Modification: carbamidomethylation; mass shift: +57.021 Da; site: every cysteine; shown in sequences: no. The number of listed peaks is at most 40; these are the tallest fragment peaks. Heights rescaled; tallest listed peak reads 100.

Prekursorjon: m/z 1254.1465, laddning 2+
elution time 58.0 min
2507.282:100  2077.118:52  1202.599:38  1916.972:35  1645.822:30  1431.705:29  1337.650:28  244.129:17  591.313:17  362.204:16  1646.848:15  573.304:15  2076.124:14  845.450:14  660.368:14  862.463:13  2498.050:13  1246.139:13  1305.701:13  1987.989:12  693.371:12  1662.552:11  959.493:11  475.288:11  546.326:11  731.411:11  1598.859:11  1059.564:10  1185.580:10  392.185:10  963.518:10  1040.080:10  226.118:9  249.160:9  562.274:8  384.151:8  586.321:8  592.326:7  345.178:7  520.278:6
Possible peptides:
#1 YLDKATGLTLTQGWNNANALNTK, firm
Molecular formula: C110H175N31O36; Matched intensity: 68%; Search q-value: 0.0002; Protein's organism: Candida albicans
Matched peaks: y3 at 362.204, y4 at 475.288, y5 at 546.326, y6 at 660.368, y7 at 731.411, y8 at 845.450, y9 at 959.493, y11 at 1202.599, y13 at 1431.705, y15 at 1645.822, y18 at 1916.972, y19 at 1987.989, b3 at 392.185, b4 at 520.278, b5 at 591.313, b8 at 862.463, b9 at 963.518, b12 at 1305.701, y3-NH3 at 345.178, y11-NH3 at 1185.580, b5-H2O at 573.304, b10-NH3 at 1059.564, a2 at 249.160, parent at 2507.282, internal DK at 244.129

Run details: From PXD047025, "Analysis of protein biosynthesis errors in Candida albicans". Organism: Candida albicans. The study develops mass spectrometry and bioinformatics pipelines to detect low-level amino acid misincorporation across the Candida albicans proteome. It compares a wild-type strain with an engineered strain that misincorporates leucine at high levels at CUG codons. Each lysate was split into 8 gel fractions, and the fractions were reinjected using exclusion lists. Recorded for this sample: strain: T0; genotype: wild type; material: cells; medium: YPD; time: exponential phase (OD 1.0-1.5). Enzyme: trypsin. Data acquired on Q Exactive.